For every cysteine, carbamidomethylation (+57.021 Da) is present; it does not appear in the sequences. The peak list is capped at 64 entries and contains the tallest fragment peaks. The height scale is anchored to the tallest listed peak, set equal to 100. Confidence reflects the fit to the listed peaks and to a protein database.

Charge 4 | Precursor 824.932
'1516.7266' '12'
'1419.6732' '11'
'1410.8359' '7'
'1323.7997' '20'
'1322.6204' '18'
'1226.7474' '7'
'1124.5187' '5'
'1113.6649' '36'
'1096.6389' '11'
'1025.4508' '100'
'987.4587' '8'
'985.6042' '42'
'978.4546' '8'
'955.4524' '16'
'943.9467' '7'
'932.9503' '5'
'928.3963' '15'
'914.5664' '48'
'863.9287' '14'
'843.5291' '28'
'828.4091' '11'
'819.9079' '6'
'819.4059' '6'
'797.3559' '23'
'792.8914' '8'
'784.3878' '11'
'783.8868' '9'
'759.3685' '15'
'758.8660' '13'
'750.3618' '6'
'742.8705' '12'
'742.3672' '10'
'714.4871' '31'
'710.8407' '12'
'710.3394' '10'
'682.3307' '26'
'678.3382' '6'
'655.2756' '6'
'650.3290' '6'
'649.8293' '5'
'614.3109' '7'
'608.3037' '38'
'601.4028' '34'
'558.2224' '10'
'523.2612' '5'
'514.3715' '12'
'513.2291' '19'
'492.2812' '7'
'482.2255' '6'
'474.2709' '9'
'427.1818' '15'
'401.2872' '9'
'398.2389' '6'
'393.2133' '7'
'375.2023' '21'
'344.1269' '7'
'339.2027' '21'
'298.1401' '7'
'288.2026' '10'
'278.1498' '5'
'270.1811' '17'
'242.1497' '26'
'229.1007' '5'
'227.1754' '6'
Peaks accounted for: y2 +LR (288.2026) | y3 +L (401.2872) | y4 +L (514.3715) | y5 +S (601.4028) | y6 +L (714.4871) | y7 +E (843.5291) | y8 +A (914.5664) | y9 +A (985.6042) | y10 +Q (1113.6649) | y11 +I (1226.7474) | y12 +P (1323.7997) | y13 +S (1410.8359) | b2 +LL (227.1754) | b5 +EHD (608.3037) | b11++ (614.3109) | b12++ +A (649.8293) | b13++ +G (678.3382) | b14++ +Q (742.3672) | b15++ +T (792.8914) | b16++ +A (828.4091) | b17++ +A (863.9287) | b18++ +C (943.9467) | b19++ +S (987.4587) | y10-NH3 (1096.6389) | b15-H2O++ (783.8868) | b16-H2O++ (819.4059) | b19-H2O++ (978.4546) | int(IQ) (242.1497) | int(PIQ) (339.2027) | b12++ M+1 (650.3290) | b14++ M+1 (742.8705) | b15-H2O++ M+1 (784.3878) | b16-H2O++ M+1 (819.9079)
Likeliest peptide: LLEHDPHSALNAGQTAACSPIQAAELSLLLR
Conf.: firm, 99%
Share of listed intensity explained: 54%
Cleavages seen: 21 of 30
Source protein: DEP domain-containing protein (zgc:152951, A0A8C4DD34)
Species: Dicentrarchus labrax
Order not fixed by the main ion series: E3-D5, P6-N11, L30-R31

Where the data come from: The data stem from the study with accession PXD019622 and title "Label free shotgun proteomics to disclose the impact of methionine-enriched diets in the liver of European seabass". Sample organism: Dicentrarchus labrax. Experimental condition: material: liver; time: 85 days of feeding. Digestion of the proteins employed trypsin. Note that the instrument was Q Exactive.